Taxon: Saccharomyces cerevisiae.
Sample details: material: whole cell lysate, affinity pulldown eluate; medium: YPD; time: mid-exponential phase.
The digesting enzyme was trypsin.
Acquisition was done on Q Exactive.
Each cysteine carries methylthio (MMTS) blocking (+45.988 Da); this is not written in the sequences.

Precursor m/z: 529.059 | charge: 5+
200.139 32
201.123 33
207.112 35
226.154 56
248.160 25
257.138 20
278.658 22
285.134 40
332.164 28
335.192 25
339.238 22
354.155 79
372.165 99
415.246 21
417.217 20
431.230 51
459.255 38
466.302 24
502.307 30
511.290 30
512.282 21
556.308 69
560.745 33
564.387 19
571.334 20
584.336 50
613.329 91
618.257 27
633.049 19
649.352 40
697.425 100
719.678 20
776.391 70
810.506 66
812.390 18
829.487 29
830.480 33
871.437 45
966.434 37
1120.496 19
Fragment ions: {"y2 +TK": 248.160, "y3 +S": 335.192, "y6 +TNV": 649.352, "y11": 1120.496, "y11++": 560.745, "y12++ +N[Deamidated]": 618.257, "y18++": 966.434, "y20+++ +PK": 719.678, "b2 +IS": 201.123}
Sequence: ISFHPKPLKGDWN[Deamidated]GAGCHTNVSTK, probability 90%
Calculated mass: 2640.2577 Da | Share of listed intensity explained: 17% | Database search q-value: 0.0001 | Protein: Glutamine synthetase (GLN1, P32288) | Precursor neutral mass: 2640.259 Da